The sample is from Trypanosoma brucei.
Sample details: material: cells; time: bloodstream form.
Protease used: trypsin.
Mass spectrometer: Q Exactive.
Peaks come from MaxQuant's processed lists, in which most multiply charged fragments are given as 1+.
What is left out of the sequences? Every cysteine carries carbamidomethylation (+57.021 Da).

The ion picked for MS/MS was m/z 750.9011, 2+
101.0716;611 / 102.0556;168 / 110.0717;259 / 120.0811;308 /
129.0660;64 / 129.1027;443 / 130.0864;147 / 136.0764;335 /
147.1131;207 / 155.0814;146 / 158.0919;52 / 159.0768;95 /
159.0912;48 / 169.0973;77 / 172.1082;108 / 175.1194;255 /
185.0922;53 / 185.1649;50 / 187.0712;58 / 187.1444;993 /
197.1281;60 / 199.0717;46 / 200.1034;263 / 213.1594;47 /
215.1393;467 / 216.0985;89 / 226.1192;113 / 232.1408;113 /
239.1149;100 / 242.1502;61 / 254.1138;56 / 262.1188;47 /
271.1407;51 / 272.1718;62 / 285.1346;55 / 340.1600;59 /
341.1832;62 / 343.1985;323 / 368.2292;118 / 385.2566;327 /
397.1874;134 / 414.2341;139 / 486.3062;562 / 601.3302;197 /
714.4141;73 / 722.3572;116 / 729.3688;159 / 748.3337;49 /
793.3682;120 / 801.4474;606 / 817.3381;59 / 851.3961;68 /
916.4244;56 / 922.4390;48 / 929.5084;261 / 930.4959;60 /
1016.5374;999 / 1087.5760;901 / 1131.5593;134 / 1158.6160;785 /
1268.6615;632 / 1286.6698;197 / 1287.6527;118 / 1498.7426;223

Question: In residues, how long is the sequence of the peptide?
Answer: Residue count: 14.

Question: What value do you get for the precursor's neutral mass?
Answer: By the relation M = (m/z − 1.00728) × 2, M is 1499.788 Da.

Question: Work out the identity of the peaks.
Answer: 101.0716 imm. Q, 158.0919 y1-NH3, 159.0768 int. AS, 172.1082 int. QA-CO, 175.1194 y1, 187.1444 a2, 197.1281 b2-H2O, 200.1034 int. QA, 215.1393 b2, 216.0985 int. SQ, 242.1502 int. IQ, 271.1407 int. QAA, 343.1985 b3, 368.2292 y3-NH3, 385.2566 y3, 414.2341 b4, 486.3062 y4, 601.3302 y5, 714.4141 y6, 801.4474 y7, 929.5084 y8, 1016.5374 y9, 1087.5760 y10, 1158.6160 y11, 1268.6615 y12-H2O, 1286.6698 y12

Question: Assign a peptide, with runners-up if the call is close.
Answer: TIQAASQSLDTPLR
Estimated confidence: almost certain, 99%

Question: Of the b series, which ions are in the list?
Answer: b2, b3 and b4.

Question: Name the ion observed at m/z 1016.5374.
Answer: Peak m/z 1016.5374 -> y9: the last 9 residues (SQSLDTPLR), charge 1+.